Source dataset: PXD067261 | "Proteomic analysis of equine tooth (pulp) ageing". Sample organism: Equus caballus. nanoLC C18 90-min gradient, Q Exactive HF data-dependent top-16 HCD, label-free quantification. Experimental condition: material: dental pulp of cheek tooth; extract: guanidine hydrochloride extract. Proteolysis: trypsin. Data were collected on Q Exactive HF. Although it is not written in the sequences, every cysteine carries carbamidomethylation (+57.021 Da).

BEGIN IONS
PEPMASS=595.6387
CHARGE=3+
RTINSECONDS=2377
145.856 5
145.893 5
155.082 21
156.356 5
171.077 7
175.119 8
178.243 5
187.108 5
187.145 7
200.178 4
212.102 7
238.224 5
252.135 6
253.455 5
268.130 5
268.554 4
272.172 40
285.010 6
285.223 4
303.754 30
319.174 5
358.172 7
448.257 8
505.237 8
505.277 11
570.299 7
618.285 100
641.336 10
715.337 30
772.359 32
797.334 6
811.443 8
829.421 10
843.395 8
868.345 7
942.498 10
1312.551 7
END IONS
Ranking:
- GPPGPVGPP(ox)GLAGPP(ox)GESGR [65%]
- GPP(ox)GPVGPPGLAGPP(ox)GESGR [5%]
- other [30%]
These differ only in where the modification sits.
Neutral mass: 1783.894 Da
Peaks accounted for for the first candidate: 155.082: b2; 171.077: P(ox)G internal; 175.119: y1; 252.135: b3; 268.130: GPP(ox) internal; 319.174: y3; 358.172: y7++; 448.257: PPGPV internal; 505.237: y5; 505.277: b6; 618.285: y6; 641.336: b8-H2O; 715.337: y7; 772.359: y8; 829.421: b10; 843.395: y9; 942.498: b11